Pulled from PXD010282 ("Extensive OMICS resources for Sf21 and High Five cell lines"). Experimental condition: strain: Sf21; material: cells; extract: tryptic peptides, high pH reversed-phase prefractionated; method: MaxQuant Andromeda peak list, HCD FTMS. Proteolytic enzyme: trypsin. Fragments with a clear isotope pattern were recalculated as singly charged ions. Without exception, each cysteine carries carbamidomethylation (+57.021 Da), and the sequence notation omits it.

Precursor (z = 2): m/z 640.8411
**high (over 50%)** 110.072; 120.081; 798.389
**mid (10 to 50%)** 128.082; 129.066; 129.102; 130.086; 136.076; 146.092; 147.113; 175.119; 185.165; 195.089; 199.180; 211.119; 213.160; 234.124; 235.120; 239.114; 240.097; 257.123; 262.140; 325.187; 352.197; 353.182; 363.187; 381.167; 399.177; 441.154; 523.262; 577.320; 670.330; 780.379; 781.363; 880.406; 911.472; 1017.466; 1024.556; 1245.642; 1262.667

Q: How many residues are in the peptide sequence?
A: 10 amino acid residues.

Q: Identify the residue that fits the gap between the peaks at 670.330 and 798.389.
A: The two peaks differ by 128.059; this matches glutamine (Q), residue mass 128.059.

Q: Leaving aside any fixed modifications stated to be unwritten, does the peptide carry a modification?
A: No reportable modification.

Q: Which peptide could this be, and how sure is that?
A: QQLIQFANYR
Posterior probability: 0.99

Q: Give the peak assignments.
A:
- 120.081: imm(F)
- 136.076: imm(Y)
- 175.119: y1+
- 239.114: b2-H2O+
- 240.097: b2-NH3+
- 257.123: b2+
- 352.197: b3-H2O+
- 353.182: b3-NH3+
- 523.262: y4+
- 670.330: y5+
- 781.363: y6-NH3+
- 798.389: y6+
- 911.472: y7+
- 1024.556: y8+

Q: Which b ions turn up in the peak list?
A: b2.

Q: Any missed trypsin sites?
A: No, none.

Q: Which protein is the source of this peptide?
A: Spectrin beta chain, non-erythrocytic 2 (LOC118267743, A0A9R0DMT1, Spodoptera frugiperda), residues 335 to 344; the same sequence is also encoded elsewhere (other genes: 1).